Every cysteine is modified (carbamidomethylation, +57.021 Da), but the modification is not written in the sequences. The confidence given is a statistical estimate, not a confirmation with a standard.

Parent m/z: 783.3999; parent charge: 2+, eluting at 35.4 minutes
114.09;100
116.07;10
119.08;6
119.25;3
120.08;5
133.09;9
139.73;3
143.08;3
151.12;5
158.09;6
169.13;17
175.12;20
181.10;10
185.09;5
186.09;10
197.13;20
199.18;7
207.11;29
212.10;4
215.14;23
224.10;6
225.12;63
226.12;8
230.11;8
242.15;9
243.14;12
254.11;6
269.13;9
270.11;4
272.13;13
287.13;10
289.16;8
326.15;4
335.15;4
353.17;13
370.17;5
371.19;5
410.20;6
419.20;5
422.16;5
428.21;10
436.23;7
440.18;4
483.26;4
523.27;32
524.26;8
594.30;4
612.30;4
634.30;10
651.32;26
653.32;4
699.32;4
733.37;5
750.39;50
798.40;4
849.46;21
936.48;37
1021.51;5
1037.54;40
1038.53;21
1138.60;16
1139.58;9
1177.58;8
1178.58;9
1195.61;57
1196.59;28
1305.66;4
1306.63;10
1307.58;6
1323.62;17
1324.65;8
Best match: [Acetyl]-VTQGTTSVVQSFNR
P(correct): 90%
PTMs: acetylation on the N-terminus | Precursor mass error: +0.5 ppm | Matched intensity: 68% | Neutral mass: 1564.785 Da | Residues the ladder does not order: V1-T2
Matched peaks:
| m/z | ion |
|---|---|
| 175.12 | y1 |
| 289.16 | y2 |
| 436.23 | y3 |
| 523.27 | y4 |
| 651.32 | y5 |
| 750.39 | y6 |
| 849.46 | y7 |
| 936.48 | y8 |
| 1037.54 | y9 |
| 1138.60 | y10 |
| 1195.61 | y11 |
| 243.14 | b2 |
| 371.19 | b3 |
| 428.21 | b4 |
| 158.09 | y1-NH3 |
| 272.13 | y2-NH3 |
| 419.20 | y3-NH3 |
| 634.30 | y5-NH3 |
| 733.37 | y6-NH3 |
| 1177.58 | y11-H2O |
| 1178.58 | y11-NH3 |
| 1305.66 | y12-H2O |
| 1306.63 | y12-NH3 |
| 653.32 | y12-H2O 2+ |
| 225.12 | b2-H2O |
| 410.20 | b4-H2O |
| 612.30 | b6-H2O |
| 699.32 | b7-H2O |
| 798.40 | b8-H2O |
| 114.09 | a1 |
| 215.14 | a2 |
| 186.09 | int. QG |
| 212.10 | int. TQ-H2O |
| 230.11 | int. TQ |
| 269.13 | int. TQG-H2O |
| 287.13 | int. TQG |
| 120.08 | immonium F |

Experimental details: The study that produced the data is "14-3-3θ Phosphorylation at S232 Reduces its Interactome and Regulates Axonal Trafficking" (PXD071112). Taxonomy: Mus musculus. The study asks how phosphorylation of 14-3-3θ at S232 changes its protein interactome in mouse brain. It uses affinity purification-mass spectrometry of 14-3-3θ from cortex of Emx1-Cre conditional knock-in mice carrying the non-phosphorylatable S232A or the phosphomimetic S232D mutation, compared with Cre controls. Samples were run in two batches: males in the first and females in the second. Recorded for this sample: material: cerebral cortex; genotype: Cre control; sex: female; time: 3 months of age; extract: anti-14-3-3θ immunoprecipitation. The sample was digested using trypsin. Precursors were fragmented using HCD; instrument: LTQ Orbitrap Velos.